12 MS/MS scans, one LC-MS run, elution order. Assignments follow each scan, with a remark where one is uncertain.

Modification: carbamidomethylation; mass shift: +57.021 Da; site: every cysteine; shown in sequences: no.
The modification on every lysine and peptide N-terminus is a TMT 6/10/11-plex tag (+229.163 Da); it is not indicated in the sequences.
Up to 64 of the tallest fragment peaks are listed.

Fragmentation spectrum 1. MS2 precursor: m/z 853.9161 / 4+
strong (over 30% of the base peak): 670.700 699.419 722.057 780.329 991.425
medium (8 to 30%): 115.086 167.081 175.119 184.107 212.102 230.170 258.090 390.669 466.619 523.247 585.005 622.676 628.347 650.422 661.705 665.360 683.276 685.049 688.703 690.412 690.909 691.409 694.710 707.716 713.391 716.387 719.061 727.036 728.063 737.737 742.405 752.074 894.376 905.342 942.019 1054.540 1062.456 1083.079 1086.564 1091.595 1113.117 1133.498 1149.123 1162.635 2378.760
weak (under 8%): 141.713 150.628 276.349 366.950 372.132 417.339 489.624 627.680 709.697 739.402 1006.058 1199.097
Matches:
#1 RRPAS[Phospho]QKDSGAASEQATAAPNPCSSSSR (low)
#2 RRPASQKDSGAAS[Phospho]EQATAAPNPCSSSSR (very low)
#3 RRPASQKDS[Phospho]GAASEQATAAPNPCSSSSR (very low)
Positional isomers that this scan does not fully resolve.
Source protein: Lipase maturation factor 2 (LMF2, Q9BU23)
Ions assigned for the first candidate:
ion	m/z
y9+	991.425
y7+	780.329
y8+	894.376
y6+	683.276
y7++	390.669
y5+	523.247
whole tag	230.170
y11+	1133.498
b17-H3PO4++	1091.595
y10+	1062.456
b16+++	727.036
y1+	175.119
b8-H3PO4++ 2nd isotope	691.409
b15++	1054.540
b8-H3PO4++ isotope	690.909
b8-H3PO4++	690.412
b19-H3PO4++	1162.635
b8++	739.402
internal NPC	372.132

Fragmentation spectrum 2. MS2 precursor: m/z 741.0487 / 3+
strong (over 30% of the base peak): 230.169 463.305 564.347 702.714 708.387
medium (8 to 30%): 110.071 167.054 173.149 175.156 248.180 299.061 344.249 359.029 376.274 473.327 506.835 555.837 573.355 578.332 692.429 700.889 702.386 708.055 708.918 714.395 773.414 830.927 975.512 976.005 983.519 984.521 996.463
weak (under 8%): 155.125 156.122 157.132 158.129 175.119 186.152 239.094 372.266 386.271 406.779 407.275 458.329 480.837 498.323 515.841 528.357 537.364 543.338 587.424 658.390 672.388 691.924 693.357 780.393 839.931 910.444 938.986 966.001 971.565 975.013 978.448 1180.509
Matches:
#1 RKS[Phospho]LSDSESDDSK (moderate)
#2 RKSLS[Phospho]DSESDDSK (very low)
Positional isomers that this scan does not fully resolve.
Source protein: Chromobox protein homolog 3 (CBX3, Q13185)
Ions assigned for the first candidate:
ion	m/z
precursor-H3PO4+++	708.387
whole tag	230.169
b6-H3PO4++	564.347
y2+	463.305
y7+	996.463
y3+	578.332
b10-H3PO4++	773.414
b11-H3PO4++	830.927
y1+	376.274
b5-H3PO4++	506.835
b3-H3PO4++	406.779
y4+	693.357
y7-H2O+	978.448
b8-H3PO4++	672.388
y9-H2O+	1180.509
y5+	780.393
b1+	386.271
b2++	372.266

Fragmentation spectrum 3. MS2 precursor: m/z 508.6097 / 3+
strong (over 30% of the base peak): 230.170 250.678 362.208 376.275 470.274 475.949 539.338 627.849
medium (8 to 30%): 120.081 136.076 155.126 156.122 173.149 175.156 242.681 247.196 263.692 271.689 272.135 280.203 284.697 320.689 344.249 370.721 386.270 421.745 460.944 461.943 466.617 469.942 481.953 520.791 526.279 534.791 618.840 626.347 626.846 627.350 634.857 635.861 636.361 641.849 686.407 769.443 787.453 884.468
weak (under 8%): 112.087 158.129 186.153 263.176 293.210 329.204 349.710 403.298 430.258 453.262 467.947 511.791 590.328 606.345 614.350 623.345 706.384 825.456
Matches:
#1 RRDT[Phospho]FYK (very high)
Modified residues: phosphorylation on T4
Source protein: MICOS complex subunit MIC25 (CHCHD6, Q9BRQ6)
Ions assigned:
ion	m/z
whole tag	230.170
y1+	376.275
y2+	539.338
precursor-H3PO4+++	475.949
y3+	686.407
b4-H3PO4++	370.721
immonium Y	136.076
b2++	271.689
immonium F	120.081
b3-NH3++	320.689
y4-H3PO4+	769.443
y5-H3PO4+	884.468
b1+	386.270
y6-H3PO4++	520.791
b2-NH3++	263.176
immonium R-NH3	112.087
b3++	329.204

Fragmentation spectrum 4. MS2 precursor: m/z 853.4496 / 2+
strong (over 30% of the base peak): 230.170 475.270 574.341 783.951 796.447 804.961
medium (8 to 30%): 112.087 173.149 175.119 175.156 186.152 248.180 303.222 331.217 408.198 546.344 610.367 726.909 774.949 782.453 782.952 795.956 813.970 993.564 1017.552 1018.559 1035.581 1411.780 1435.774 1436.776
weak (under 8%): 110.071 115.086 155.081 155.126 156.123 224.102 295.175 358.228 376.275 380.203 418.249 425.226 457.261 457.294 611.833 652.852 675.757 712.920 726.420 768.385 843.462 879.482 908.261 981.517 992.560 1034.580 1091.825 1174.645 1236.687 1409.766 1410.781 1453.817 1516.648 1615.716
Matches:
#1 TSGVPGNRPGS[Phospho]VIR (high)
Modified residues: phosphorylation on S11
Source protein: C-Jun-amino-terminal kinase-interacting protein 4 (SPAG9, O60271)
Ions assigned:
ion	m/z
whole tag	230.170
b3+	475.270
b4+	574.341
a4+	546.344
y1+	175.119
b1+	331.217
y6-H3PO4+	610.367
a1+	303.222
immonium R-NH3	112.087
y10-H3PO4+ isotope	1035.581
y10-H3PO4+	1034.580
b2+	418.249
b3-H2O+	457.261

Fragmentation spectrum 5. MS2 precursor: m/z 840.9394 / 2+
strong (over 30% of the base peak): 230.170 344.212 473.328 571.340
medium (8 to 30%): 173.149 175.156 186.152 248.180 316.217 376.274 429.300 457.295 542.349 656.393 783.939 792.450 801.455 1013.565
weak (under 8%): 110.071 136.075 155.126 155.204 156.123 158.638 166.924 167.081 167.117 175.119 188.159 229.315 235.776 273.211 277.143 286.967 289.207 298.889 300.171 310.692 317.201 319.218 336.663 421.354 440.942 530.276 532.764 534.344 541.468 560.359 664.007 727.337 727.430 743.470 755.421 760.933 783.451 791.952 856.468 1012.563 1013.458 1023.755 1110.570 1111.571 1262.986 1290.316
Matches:
#1 NINPSTANS[Phospho]PK (very high)
Modified residues: phosphorylation on S9
Source protein: Transcriptional coactivator YAP1 (YAP1, P46937)
Ions assigned:
ion	m/z
whole tag	230.170
y2+	473.328
b1+	344.212
b3+	571.340
b2+	457.295
y1+	376.274
a2+	429.300
y3-H3PO4+	542.349
a1+	316.217
y4-H3PO4+	656.393
y8-H3PO4+	1012.563
b5+	755.421
y5-H3PO4+	727.430
b6+	856.468
b9-H3PO4+	1110.570
precursor-H3PO4++	791.952

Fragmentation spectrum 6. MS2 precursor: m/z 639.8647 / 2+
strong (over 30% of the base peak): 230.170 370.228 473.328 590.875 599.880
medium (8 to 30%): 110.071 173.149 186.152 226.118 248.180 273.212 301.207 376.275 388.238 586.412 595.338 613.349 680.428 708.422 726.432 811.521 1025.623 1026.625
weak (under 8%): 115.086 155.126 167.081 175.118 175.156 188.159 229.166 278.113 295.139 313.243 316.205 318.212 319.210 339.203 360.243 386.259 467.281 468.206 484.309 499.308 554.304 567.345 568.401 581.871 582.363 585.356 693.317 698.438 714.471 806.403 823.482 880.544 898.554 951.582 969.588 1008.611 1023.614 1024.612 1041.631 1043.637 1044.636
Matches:
#1 AS[Phospho]GPALPK (moderate)
#2 AGS[Phospho]PALPK (very low)
These differ by one swap of neighbours.
Ions assigned for the first candidate:
ion	m/z
y2+	473.328
whole tag	230.170
b2-H3PO4+	370.228
precursor-H3PO4++	590.875
b1+	301.207
y6+	811.521
y1+	376.275
a1+	273.212
b5-H3PO4+	595.338
y3+	586.412
internal GPA	226.118
b6-H3PO4+	708.422
b2+	468.206
internal GPAL	339.203
y7-H3PO4+	880.544
b5+	693.317
y3-H2O+	568.401
b6+	806.403

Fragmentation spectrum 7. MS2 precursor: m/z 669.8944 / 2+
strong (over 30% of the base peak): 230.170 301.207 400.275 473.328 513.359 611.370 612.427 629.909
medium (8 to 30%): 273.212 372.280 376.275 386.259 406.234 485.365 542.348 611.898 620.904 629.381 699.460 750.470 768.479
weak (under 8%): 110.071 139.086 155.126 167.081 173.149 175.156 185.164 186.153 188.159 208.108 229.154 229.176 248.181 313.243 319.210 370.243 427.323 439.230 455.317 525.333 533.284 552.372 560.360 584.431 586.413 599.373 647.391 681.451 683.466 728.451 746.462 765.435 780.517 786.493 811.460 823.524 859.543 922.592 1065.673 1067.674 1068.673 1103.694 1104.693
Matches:
#1 AVIVSS[Phospho]PK (high)
Modified residues: phosphorylation on S6
Source protein: Zinc finger protein 638 (ZNF638, Q14966)
Ions assigned:
ion	m/z
whole tag	230.170
y2+	473.328
b2+	400.275
b3+	513.359
b1+	301.207
b4+	612.427
a1+	273.212
a2+	372.280
y1+	376.275
b6-H3PO4+	768.479
precursor-H3PO4++	620.904
y4-H3PO4+	629.381
y3-H3PO4+	542.348
a3+	485.365
b5+	699.460
y2-H2O+	455.317
a4+	584.431
b5-H2O+	681.451
y5-H3PO4+	728.451

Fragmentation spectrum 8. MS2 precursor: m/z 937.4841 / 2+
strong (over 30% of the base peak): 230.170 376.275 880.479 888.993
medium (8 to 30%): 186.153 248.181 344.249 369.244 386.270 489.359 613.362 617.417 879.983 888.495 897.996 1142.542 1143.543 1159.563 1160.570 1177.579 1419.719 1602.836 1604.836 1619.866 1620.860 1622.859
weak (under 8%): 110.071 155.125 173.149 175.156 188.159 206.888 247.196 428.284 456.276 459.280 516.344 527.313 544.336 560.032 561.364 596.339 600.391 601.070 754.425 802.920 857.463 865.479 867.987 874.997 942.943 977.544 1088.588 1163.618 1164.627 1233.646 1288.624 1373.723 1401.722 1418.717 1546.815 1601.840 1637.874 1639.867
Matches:
#1 RSAS[Phospho]WGSTDQLK (very high)
Modified residues: phosphorylation on S4
Source protein: Protein FAM117B (FAM117B, Q6P1L5)
Ions assigned:
ion	m/z
whole tag	230.170
y1+	376.275
b9-H3PO4+ isotope	1160.570
b9-H3PO4+	1159.563
y3+	617.417
precursor-H3PO4++	888.495
b4-H3PO4+	613.362
b1+	386.270
y2+	489.359
y7+	977.544
b3+	544.336
b3-NH3+	527.313
y3-NH3+	600.391
y8+ isotope	1164.627
a3+	516.344
y8+	1163.618
b2-NH3+	456.276

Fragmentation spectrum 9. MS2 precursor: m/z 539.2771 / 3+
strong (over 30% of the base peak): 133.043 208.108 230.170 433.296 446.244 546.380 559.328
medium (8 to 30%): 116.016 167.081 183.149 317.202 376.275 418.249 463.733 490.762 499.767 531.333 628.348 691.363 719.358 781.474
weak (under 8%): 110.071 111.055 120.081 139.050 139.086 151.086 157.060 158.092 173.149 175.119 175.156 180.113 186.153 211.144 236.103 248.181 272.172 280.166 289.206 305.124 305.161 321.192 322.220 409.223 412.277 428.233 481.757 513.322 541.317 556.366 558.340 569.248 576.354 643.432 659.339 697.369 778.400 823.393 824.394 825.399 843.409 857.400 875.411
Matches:
#1 SELCSS[Phospho]PLGK (moderate)
#2 SELCS[Phospho]SPLGK (very low)
Positional isomers that this scan does not fully resolve.
Source protein: Little elongation complex subunit 1 (ICE1, Q9Y2F5)
Ions assigned for the first candidate:
ion	m/z
y2+	433.296
b2+	446.244
b3+	559.328
y3+	546.380
whole tag	230.170
immonium C(cam)	133.043
b4+	719.358
a4+	691.363
a2+	418.249
a3+	531.333
y1+	376.275
b1+	317.202
internal PL-CO	183.149
b6-H3PO4+	875.411
y4+	643.432
b2-H2O+	428.233
a1+	289.206
b3-H2O+	541.317
y4++	322.220
internal PL	211.144

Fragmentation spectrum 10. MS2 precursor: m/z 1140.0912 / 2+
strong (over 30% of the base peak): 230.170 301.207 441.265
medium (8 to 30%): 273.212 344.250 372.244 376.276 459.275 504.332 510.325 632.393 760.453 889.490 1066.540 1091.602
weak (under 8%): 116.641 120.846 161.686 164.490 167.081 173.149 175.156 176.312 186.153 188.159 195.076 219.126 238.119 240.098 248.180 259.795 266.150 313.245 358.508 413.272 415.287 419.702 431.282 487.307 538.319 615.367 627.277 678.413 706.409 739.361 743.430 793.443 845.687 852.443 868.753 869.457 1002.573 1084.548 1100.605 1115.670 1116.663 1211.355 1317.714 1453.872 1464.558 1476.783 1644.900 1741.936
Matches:
#1 AAS[Phospho]PPASASDLIEQQQK (moderate)
#2 AASPPAS[Phospho]ASDLIEQQQK (very low)
Positional isomers that this scan does not fully resolve.
Source protein: Striatin-interacting protein 1 (STRIP1, Q5VSL9)
Ions assigned for the first candidate:
ion	m/z
b3-H3PO4+	441.265
whole tag	230.170
b1+	301.207
b2+	372.244
a1+	273.212
y1+	376.276
a2+	344.250
y2+	504.332
y5+	889.490
b10-H3PO4+	1066.540
y4+	760.453
y3+	632.393
y6+	1002.573
b4-H3PO4+	538.319
y7+	1115.670
y2-NH3+	487.307
y3-NH3+	615.367
b6-H3PO4+	706.409
y4-NH3+	743.430
b7-H3PO4+	793.443
internal PPA	266.150
y9+	1317.714

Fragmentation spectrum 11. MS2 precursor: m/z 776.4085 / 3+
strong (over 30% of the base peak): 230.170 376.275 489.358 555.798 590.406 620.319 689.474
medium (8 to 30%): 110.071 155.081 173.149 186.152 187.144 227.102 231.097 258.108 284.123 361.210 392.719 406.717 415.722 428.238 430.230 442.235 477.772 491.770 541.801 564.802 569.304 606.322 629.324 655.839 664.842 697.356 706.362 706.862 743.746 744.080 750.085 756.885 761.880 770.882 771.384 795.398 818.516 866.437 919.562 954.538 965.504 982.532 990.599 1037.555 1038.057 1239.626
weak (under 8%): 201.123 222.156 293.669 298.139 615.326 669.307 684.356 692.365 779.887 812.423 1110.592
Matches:
#1 MS[Phospho]RPEAVQEATEVTLK (very high)
Modified residues: phosphorylation on S2
Source protein: Protein AHNAK2 (AHNAK2, Q8IVF2)
Ions assigned:
ion	m/z
y1+	376.275
whole tag	230.170
y3+	590.406
y2+	489.358
b9-H3PO4++	620.319
y4+	689.474
b8-H3PO4++	555.798
b10-H3PO4++	655.839
b12-H3PO4++ isotope	771.384
b12-H3PO4++	770.882
b5-H3PO4++	406.717
y6+	919.562
precursor-H3PO4+++ isotope	744.080
y5+	818.516
internal TE	231.097
b11-H3PO4++ isotope	706.862
b11-H3PO4++	706.362
b6-H3PO4++	442.235
b7-H3PO4++	491.770
b1+	361.210
y7+	990.599
b9-H3PO4+	1239.626
precursor-H3PO4+++	743.746
internal QE	258.108
b2-H3PO4+	430.230
internal PE	227.102
b7-H3PO4+	982.532
b9++	669.307
b5-H3PO4+	812.423
internal PEA	298.139
b8-H3PO4+	1110.592
internal VT	201.123
b3-H3PO4++	293.669

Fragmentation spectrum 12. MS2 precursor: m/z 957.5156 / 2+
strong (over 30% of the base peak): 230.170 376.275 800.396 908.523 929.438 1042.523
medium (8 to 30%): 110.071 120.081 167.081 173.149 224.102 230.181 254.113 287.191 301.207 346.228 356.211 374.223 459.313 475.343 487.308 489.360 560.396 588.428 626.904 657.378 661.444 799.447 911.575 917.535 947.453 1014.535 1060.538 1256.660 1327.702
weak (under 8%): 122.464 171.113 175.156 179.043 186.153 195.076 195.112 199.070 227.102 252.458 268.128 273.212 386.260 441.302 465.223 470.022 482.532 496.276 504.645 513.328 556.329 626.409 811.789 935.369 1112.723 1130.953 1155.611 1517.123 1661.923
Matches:
#1 GSIS[Phospho]EDELITAIK (very high)
Modified residues: phosphorylation on S4
Source protein: Reticulon-1 (RTN1, Q16799)
Ions assigned:
ion	m/z
whole tag	230.170
y1+	376.275
precursor-H3PO4++	908.523
b7-H3PO4+	929.438
b6-H3PO4+	800.396
b8-H3PO4+	1042.523
y4+	661.444
b2+	374.223
y2+	489.360
b1+	287.191
y3+	560.396
a3+	459.313
b11-H3PO4+	1327.702
b3+	487.308
a2+	346.228
b10-H3PO4+	1256.660
b2-H2O+	356.211
b4-H3PO4+	556.329
b9-H3PO4+	1155.611

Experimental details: The biological source of the sample is Homo sapiens. Phosphoproteomics of three human biliary tract cancer cell lines treated briefly with the LAT1 inhibitor JPH203 versus untreated controls. Cells were treated for 15 or 30 minutes to find immediate phosphorylation signaling changes. Experimental condition: material: biliary tract cancer cells; strain: KKU-100; time: 15 min; extract: Fe(III)-IMAC phosphopeptide enrichment. The protein sample was treated with trypsin for digestion. MS used: Q Exactive.